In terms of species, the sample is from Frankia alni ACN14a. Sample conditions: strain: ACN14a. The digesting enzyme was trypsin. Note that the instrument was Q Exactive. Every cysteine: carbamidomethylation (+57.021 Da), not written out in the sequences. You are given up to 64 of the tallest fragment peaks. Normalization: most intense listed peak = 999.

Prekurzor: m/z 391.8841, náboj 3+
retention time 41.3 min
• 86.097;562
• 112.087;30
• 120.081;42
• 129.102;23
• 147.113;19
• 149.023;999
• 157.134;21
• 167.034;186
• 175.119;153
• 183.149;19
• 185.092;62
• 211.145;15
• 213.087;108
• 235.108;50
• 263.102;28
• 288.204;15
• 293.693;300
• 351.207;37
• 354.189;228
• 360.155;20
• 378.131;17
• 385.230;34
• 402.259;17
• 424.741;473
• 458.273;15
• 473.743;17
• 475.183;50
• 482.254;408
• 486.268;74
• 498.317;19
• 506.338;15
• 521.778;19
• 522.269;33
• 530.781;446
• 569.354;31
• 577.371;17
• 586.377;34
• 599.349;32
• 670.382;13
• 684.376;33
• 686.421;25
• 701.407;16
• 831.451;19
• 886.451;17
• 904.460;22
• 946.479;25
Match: IPDFDALARR
ID confidence: 99%
Modifications: none
Molecular formula: C52H84N16O15
Mass error: +0.2 ppm
Matched intensity: 69%
Cleavages seen: 7 of 9
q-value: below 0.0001
Source protein: Acireductone dioxygenase (mtnD, Q0RQV5)
Location: 181-190
Protein's organism: Frankia alni
Measured neutral mass: 1172.630 Da
Fragment annotation: 175.119 (y1) | 402.259 (y3) | 586.377 (y5) | 293.693 (y5^2) | 701.407 (y6) | 351.207 (y6^2) | 424.741 (y7^2) | 482.254 (y8^2) | 530.781 (y9^2) | 354.189 (y9^3) | 211.145 (b2) | 385.230 (y3-NH3) | 498.317 (y4-NH3) | 569.354 (y5-NH3) | 684.376 (y6-NH3) | 831.451 (y7-NH3) | 946.479 (y8-NH3) | 473.743 (y8-NH3^2) | 521.778 (y9-H2O^2) | 522.269 (y9-NH3^2) | 183.149 (a2) | 185.092 (int(PD-CO)) | 213.087 (int(PD)) | 235.108 (int(DF-CO)) | 263.102 (int(DF)) | 360.155 (int(PDF)) | 378.131 (int(DFD)) | 475.183 (int(PDFD)) | 86.097 (L/I immonium) | 112.087 (R-NH3 immonium) | 120.081 (F immonium)
Probably mixed in: RVTEIAIVFK (3+), giving 147.113 (y1) | 486.268 (b4) | 506.338 (y4) | 577.371 (y5) | 599.349 (b5)